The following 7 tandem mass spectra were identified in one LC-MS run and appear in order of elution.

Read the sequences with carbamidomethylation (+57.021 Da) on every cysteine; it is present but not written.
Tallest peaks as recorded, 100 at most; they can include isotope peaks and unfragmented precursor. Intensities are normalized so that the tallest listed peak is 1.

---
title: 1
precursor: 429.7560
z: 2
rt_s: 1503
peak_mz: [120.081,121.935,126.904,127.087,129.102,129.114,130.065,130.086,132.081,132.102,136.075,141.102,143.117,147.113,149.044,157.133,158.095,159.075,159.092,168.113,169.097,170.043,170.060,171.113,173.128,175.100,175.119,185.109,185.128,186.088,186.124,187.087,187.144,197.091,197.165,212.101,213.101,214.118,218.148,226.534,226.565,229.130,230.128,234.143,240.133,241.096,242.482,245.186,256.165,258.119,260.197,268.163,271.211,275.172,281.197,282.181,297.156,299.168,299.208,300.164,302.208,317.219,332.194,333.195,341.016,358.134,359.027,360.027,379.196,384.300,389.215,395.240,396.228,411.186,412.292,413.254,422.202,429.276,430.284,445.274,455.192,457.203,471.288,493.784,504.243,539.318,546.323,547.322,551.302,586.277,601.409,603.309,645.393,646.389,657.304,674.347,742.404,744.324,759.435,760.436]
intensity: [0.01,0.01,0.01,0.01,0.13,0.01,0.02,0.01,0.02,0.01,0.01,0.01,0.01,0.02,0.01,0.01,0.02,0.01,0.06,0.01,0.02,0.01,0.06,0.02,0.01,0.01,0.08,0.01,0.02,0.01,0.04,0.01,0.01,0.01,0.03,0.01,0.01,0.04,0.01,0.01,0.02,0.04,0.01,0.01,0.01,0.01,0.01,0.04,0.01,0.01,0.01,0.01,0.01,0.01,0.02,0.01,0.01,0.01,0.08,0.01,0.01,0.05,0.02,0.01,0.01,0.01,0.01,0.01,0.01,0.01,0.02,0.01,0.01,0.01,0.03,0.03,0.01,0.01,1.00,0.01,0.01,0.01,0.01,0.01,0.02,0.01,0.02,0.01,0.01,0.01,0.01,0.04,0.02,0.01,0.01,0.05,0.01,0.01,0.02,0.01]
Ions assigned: y1-H2O = 129.102 | a2 = 186.124 | b2 = 214.118 | y5 = 546.323 | y7 = 759.435 | y1 = 147.113 | y3 = 332.194 | y6 = 645.393 | y4 = 445.274 | y2 = 275.172 | b2-NH3 = 197.091 | y1-NH3 = 130.086 | y7-NH3 = 742.404 | y7 M+1 = 760.436 | y5 M+1 = 547.322 | b4-H2O = 396.228 | y3 M+1 = 333.195
Putative peptide: VNVTIGQK (confident)
Precursor mass error: +0.4 ppm
Probably co-isolated: WAVDNGAK/2 at m/z 430.72, with y2 = 218.148 | y4 = 389.215 | y5 = 504.243 | y6 = 603.309 | y7 = 674.347

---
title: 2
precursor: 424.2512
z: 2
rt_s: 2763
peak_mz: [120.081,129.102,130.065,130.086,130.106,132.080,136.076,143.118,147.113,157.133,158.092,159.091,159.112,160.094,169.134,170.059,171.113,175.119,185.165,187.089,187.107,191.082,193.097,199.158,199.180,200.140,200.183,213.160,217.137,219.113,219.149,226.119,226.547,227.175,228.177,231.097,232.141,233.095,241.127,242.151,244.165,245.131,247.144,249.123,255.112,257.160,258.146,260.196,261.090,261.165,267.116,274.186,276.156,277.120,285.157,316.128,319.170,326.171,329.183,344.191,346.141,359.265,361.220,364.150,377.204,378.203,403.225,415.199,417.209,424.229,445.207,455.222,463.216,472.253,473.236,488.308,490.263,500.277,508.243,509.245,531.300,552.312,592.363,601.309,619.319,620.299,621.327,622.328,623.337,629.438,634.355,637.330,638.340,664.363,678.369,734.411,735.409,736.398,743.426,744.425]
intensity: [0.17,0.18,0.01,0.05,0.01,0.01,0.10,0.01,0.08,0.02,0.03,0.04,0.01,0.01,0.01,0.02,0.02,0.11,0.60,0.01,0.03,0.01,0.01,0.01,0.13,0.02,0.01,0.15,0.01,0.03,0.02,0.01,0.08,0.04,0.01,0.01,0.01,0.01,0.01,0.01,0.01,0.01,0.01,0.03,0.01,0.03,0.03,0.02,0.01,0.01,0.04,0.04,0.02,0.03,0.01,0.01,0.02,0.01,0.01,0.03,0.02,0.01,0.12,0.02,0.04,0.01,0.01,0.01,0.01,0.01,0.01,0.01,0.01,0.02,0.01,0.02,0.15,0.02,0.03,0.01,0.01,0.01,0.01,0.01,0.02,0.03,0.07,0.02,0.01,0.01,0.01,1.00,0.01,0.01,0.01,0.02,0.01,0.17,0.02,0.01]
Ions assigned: y1-H2O = 129.102 | a2 = 199.180 | y1 = 147.113 | y5 = 621.327 | y1-NH3 = 130.086 | b2 = 227.175 | y3 = 377.204 | y4 = 508.243 | y2-H2O = 258.146 | y2 = 276.156 | y6 = 734.411 | y5 M+1 = 622.328 | y6 M+1 = 735.409 | a2 M+1 = 200.183 | y4 M+1 = 509.245 | y5 M+2 = 623.337 | b2 M+1 = 228.177 | y1-H2O M+1 = 130.106
Putative peptide: LLIMTEK (fairly confident)
Precursor mass error: -0.7 ppm

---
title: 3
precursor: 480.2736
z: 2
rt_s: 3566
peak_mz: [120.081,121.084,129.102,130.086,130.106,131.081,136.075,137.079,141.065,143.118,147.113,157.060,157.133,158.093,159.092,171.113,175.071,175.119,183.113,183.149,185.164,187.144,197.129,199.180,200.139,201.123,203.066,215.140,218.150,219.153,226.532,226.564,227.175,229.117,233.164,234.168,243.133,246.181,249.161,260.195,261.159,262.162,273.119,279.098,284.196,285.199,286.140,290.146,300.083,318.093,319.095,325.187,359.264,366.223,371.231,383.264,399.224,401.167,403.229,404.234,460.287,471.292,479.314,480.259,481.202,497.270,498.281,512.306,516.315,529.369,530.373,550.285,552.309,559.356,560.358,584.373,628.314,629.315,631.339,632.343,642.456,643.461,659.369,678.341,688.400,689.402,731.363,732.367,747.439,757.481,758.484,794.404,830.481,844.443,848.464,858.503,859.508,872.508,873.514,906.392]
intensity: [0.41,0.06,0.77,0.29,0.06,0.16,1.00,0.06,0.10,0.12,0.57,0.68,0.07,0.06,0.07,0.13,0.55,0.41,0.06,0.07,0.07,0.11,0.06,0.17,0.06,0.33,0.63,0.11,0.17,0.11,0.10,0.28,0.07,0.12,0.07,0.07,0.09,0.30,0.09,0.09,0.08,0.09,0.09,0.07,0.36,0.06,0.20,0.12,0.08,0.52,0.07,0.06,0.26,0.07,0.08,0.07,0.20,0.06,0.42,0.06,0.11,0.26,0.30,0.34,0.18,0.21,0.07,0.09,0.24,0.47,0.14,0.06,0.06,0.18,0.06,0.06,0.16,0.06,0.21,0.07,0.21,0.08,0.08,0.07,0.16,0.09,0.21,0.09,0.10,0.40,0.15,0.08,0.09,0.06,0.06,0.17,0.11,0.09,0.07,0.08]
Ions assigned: y1-H2O = 129.102 | b2 = 203.066 | y1 = 147.113 | a2 = 175.071 | b3 = 318.093 | y5 = 529.369 | y7 = 757.481 | int(LGI) = 284.196 | y2 = 246.181 | y1-NH3 = 130.086 | y3 = 359.264 | y6 = 642.456 | int(DLG) = 286.140 | int(DLGI) = 399.224 | y7 M+1 = 758.484 | y5 M+1 = 530.373 | y8 = 872.508 | b3-H2O = 300.083 | y6 M+1 = 643.461 | b3 M+1 = 319.095 | int(GILV) = 383.264 | y8 M+1 = 873.514 | int(LGI) M+1 = 285.199 | int(DDLG) = 401.167 | y1-H2O M+1 = 130.106
Putative peptide: SDDLGILVK (confident)
Precursor mass error: -0.9 ppm
Probably co-isolated: EGTKVMYDILDR/3 at m/z 480.58, with y1 = 175.119 | y2 = 290.146 | y3 = 403.229 | y4 = 516.315 | y5 = 631.339 | y6 = 794.404

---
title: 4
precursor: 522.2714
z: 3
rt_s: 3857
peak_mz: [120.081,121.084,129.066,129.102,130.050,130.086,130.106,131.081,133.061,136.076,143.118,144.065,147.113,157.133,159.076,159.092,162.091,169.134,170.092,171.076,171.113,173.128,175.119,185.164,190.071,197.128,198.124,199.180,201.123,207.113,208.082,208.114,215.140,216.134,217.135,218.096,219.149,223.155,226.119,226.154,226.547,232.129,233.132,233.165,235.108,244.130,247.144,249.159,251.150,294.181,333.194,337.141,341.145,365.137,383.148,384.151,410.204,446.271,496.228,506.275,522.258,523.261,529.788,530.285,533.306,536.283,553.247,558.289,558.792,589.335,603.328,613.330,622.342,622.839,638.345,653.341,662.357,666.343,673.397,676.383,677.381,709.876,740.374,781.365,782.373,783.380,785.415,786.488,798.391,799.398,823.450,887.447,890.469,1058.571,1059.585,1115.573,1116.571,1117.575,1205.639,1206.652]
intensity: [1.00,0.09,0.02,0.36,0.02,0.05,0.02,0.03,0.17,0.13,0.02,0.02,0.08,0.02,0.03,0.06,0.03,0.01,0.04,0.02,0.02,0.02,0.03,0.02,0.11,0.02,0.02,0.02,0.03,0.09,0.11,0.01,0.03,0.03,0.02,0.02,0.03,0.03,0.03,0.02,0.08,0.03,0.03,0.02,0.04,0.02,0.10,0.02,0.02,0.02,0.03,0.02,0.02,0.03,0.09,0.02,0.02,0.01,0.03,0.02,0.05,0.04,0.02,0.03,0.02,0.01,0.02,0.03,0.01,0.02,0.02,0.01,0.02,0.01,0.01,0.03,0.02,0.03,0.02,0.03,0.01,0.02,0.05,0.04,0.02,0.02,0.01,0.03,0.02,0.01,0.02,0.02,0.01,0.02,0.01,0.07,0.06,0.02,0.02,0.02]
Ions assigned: F immonium = 120.081 | y1-H2O = 129.102 | a2 = 207.113 | F immonium M+1 = 121.084 | y1 = 147.113 | y9 = 1115.573 | y9 M+1 = 1116.571 | W immonium = 159.092 | y1-NH3 = 130.086 | b2 = 235.108 | y2 = 333.194 | y9++ = 558.289 | int(PQD) = 341.145 | y1-H2O M+1 = 130.106 | y9 M+2 = 1117.575 | y5 = 662.357 | y4 = 533.306 | y10++ = 622.342 | y10++ M+1 = 622.839 | y3 = 446.271 | a2 M+1 = 208.114 | y7 = 890.469 | y10-H2O++ = 613.330 | y9++ M+1 = 558.792
Putative peptide: FSSKPQDIESLWK (confident)
Precursor mass error: -0.6 ppm

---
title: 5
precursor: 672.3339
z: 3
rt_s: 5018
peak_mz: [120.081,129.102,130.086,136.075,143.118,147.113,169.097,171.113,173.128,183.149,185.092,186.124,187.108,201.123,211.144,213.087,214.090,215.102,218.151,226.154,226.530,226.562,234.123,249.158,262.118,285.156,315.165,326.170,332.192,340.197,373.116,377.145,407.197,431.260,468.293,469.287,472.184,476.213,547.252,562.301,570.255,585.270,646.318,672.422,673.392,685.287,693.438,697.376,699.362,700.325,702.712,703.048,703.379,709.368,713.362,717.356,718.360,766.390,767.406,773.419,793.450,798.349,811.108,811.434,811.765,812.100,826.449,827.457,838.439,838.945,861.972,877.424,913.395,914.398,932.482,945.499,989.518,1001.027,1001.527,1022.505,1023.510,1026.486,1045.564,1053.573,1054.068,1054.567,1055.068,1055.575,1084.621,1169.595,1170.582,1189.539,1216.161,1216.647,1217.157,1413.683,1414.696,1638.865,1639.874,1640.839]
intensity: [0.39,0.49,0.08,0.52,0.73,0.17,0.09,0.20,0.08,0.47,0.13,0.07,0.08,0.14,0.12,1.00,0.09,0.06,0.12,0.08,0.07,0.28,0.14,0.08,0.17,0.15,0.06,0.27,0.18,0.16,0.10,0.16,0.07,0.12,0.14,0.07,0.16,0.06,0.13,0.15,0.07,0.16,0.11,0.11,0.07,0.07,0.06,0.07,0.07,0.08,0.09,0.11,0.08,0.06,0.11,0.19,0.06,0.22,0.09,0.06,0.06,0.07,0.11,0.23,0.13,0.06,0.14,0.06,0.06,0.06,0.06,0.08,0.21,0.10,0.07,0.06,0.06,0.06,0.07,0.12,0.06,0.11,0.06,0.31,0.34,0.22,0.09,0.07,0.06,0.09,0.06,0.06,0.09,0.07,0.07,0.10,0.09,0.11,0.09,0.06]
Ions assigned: Y immonium = 136.075 | y1-H2O = 129.102 | y7 = 913.395 | y1 = 147.113 | b7 = 826.449 | b6 = 713.362 | y8 = 1026.486 | y7 M+1 = 914.398 | y1-NH3 = 130.086 | y4 = 570.255 | y5 = 685.287 | y3 = 407.197 | y9 = 1189.539 | b8 = 989.518 | b7 M+1 = 827.457
Putative peptide: KIPCDVIYLDIDYMEK (fairly confident)
Precursor mass error: +0.4 ppm

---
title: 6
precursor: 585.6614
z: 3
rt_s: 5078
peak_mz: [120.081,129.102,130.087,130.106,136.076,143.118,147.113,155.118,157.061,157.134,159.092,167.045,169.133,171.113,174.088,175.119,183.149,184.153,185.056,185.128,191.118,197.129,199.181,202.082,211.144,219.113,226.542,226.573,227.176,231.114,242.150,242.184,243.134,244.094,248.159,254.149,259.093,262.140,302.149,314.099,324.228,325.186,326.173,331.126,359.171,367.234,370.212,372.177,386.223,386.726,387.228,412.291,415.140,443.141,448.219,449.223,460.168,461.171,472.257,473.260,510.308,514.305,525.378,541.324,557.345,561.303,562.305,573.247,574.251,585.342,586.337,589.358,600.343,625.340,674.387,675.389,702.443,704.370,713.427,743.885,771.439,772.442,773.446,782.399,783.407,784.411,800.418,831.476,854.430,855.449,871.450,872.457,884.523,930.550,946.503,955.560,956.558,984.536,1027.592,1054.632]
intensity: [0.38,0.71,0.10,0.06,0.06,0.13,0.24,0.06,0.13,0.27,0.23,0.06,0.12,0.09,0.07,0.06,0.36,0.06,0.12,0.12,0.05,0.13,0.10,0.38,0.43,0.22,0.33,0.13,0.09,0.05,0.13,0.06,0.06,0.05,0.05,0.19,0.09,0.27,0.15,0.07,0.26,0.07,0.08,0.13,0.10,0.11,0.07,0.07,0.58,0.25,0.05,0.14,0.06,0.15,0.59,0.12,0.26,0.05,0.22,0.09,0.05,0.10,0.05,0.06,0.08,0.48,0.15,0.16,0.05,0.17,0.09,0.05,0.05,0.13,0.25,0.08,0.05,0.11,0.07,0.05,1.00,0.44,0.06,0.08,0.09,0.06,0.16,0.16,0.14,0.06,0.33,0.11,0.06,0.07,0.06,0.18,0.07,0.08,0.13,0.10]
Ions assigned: y6 = 771.439 | y1-H2O = 129.102 | y3 = 448.219 | y6++ = 386.223 | y4 = 561.303 | y6 M+1 = 772.442 | int(LP) = 211.144 | b2 = 202.082 | int(LP-CO) = 183.149 | b8 = 871.450 | y2 = 262.140 | int(AL-CO) = 157.134 | int(LPL) = 324.228 | b4 = 460.168 | y6++ M+1 = 386.726 | y5 = 674.387 | y1 = 147.113 | W immonium = 159.092 | y8 = 955.560 | b5 = 573.247 | b7 = 800.418 | y4 M+1 = 562.305 | b4-NH3 = 443.141 | b8-NH3 = 854.430 | int(IKVA) = 412.291 | int(VA-CO) = 143.118 | b3 = 331.126 | b2-NH3 = 185.056 | y3 M+1 = 449.223 | int(AL) = 185.128 | b8 M+1 = 872.457 | y9 = 1054.632 | y1-NH3 = 130.087 | int(LI-CO) = 199.181 | int(EE) = 259.093 | int(VA) = 171.113 | int(LI) = 227.176 | b7-H2O = 782.399 | y5 M+1 = 675.389 | b9 = 984.536 | b3-NH3 = 314.099 | y8 M+1 = 956.558 | int(EEI) = 372.177 | a2 = 174.088 | y6 M+2 = 773.446 | int(EI) = 243.134 | int(LP-CO) M+1 = 184.153 | y7 = 884.523 | y1-H2O M+1 = 130.106 | int(IK) = 242.184 | int(PLIW) = 510.308 | y6++ M+2 = 387.228 | int(NE) = 244.094 | b5 M+1 = 574.251 | b4 M+1 = 461.171
Putative peptide: SNEEIKVALPLIWDK (confident)
Precursor mass error: +0.5 ppm

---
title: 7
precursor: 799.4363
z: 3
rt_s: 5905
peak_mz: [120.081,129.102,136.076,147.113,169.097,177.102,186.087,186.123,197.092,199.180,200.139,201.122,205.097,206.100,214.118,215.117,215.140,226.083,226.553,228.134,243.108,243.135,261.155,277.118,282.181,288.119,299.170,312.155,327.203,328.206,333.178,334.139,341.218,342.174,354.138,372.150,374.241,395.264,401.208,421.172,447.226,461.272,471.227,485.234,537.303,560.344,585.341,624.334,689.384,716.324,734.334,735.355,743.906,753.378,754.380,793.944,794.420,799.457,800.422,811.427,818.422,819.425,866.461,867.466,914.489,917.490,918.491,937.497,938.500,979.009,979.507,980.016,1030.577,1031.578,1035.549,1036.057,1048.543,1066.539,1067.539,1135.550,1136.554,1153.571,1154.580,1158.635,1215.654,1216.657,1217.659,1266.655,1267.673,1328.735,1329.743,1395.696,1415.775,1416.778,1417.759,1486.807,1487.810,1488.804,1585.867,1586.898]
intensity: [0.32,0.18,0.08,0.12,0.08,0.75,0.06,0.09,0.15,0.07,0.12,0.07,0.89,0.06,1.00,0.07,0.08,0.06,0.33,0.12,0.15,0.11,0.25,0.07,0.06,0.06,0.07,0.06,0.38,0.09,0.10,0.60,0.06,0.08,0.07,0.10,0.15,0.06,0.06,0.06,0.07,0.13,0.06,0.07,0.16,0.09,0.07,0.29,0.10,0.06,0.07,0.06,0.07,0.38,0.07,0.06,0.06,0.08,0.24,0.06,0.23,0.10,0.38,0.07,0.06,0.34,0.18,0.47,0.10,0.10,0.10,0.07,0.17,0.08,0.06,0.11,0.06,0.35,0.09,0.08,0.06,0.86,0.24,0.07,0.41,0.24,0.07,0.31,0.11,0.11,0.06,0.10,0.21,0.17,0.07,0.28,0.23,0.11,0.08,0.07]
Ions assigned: b2 = 214.118 | y11 = 1215.654 | b3 = 327.203 | y8 = 917.490 | y14 = 1486.807 | y11 M+1 = 1216.657 | y14 M+1 = 1487.810 | y7 = 818.422 | y13 = 1415.775 | y1-H2O = 129.102 | y8 M+1 = 918.491 | y13 M+1 = 1416.778 | y9 = 1030.577 | b2-NH3 = 197.092 | y4 = 461.272 | y1 = 147.113 | y19++ M+1 = 1036.057 | y12 = 1328.735 | y14 M+2 = 1488.804 | y3 = 333.178 | int(ENQ) = 372.150 | y18++ = 979.009 | y7 M+1 = 819.425 | y18++ M+1 = 979.507 | y6 = 689.384 | b3 M+1 = 328.206 | y5 = 560.344 | a2 = 186.123 | y9 M+1 = 1031.578 | int(NQV) = 342.174 | y15 = 1585.867 | y14++ = 743.906 | int(ENQ-H2O) = 354.138 | y11 M+2 = 1217.659 | y18++ M+2 = 980.016 | int(QVA) = 299.170 | int(LENQ) = 485.234 | y10 = 1158.635 | y7-NH3++ = 401.208 | int(NLL) = 341.218 | y19++ = 1035.549 | b7 = 811.427 | y12 M+1 = 1329.743 | y17++ = 914.489
Putative peptide: VNLLENQVASLGQIVEEVKADK (confident)
Precursor mass error: -3.7 ppm
Probably co-isolated: GFELSEAIESYLNK/2 at m/z 800.40, with b2 = 205.097 | y2 = 261.155 | b3 = 334.139 | y3 = 374.241 | b4 = 447.226 | y4 = 537.303 | y5 = 624.334 | b7 = 734.334 | y6 = 753.378 | y7 = 866.461 | y8 = 937.497 | y9 = 1066.539 | y10 = 1153.571 | y11 = 1266.655 | y12 = 1395.696

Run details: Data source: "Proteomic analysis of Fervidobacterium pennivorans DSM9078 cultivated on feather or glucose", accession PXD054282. The sample was sourced from Fervidobacterium pennivorans DSM 9078. Recorded for this sample: strain: DSM 9078; genome: CP003260. The protein sample was treated with trypsin for digestion. The instrument was Orbitrap Exploris 480.